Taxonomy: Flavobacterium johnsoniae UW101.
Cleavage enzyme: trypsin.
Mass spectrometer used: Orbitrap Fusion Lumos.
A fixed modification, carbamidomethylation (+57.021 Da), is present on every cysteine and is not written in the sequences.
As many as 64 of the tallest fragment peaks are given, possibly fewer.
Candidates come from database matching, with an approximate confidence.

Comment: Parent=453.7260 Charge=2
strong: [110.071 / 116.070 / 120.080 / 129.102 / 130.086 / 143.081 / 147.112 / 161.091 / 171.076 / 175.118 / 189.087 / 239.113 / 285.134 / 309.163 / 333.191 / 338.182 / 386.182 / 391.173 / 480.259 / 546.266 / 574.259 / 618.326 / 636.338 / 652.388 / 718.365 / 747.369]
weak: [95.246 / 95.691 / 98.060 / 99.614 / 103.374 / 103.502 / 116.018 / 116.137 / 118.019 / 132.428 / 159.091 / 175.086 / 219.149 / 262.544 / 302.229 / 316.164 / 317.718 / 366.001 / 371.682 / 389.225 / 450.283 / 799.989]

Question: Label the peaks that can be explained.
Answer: y1 +K (147.112); y2 +W (333.191); y3 +F (480.259); y4^2 +H (309.163); y5 +T (718.365); b2 +ST (189.087); b5 +THF (574.259); y1-H2O (129.102); y1-NH3 (130.086); y2-NH3 (316.164); b2-H2O (171.076); a2 (161.091); a5 (546.266); internal THF (386.182); immonium H (110.071); immonium F (120.080); immonium W (159.091)

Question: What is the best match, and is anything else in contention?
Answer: STTHFWK 0.98

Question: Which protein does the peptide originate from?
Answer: Transcriptional regulator (Fjoh_0140, A5FNN9), residues 180 to 186.

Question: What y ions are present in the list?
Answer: y1, y2, y3, y4 and y5.

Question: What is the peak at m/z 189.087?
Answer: mz=189.087; ion=b2; description=the first 2 residues (ST), charge 1+

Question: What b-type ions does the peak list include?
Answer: b2 and b5.